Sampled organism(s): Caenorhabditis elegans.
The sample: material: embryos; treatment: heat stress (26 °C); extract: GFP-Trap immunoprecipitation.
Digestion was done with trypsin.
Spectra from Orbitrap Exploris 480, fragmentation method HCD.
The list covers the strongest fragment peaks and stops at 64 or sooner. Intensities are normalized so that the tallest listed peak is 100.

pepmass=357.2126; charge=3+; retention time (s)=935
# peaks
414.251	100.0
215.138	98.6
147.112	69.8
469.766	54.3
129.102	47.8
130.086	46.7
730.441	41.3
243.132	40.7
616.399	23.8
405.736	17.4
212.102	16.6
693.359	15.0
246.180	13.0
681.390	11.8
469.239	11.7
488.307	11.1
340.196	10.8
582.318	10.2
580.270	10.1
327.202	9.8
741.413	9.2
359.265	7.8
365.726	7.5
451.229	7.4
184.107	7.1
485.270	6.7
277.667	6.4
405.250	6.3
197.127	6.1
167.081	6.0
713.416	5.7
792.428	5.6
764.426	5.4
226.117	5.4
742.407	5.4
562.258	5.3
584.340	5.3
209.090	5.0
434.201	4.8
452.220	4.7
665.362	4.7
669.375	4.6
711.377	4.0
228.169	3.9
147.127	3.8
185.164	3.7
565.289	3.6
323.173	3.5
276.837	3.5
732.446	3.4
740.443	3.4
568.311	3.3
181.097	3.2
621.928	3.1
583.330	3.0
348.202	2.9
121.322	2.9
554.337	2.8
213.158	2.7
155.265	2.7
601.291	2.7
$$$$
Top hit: IEPNKEIVK [99%]
Molecular formula: C48H84N12O15
Monoisotopic mass: 1068.6179 Da
Error: -1.8 ppm
Share of listed intensity explained: 81%
Backbone bonds with an ion: 7 of 8
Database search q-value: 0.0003
From protein: Activator of Hsp90 ATPase AHSA1-like N-terminal domain-containing protein (ahsa-1, Q93168)
Protein positions: 269-277
Order not shown by the fragments: I1-E2
Annotation: 129.102 y1-H2O | 130.086 y1-NH3 | 147.112 y1 | 184.107 int PN-CO | 185.164 int IV-CO | 212.102 int PN | 213.158 int IV | 215.138 a2 | 228.169 y2-H2O | 243.132 b2 | 246.180 y2 | 340.196 int PNK | 359.265 y3 | 365.726 y6 2+ | 405.250 y7-H2O 2+ | 405.736 y7-NH3 2+ | 414.251 y7 2+ | 469.239 int EPNK | 469.766 y8-H2O 2+ | 485.270 int NKEI | 488.307 y4 | 565.289 b5-NH3 | 582.318 b5 | 616.399 y5 | 681.390 int PNKEIV | 693.359 b6-H2O | 713.416 y6-NH3 | 730.441 y6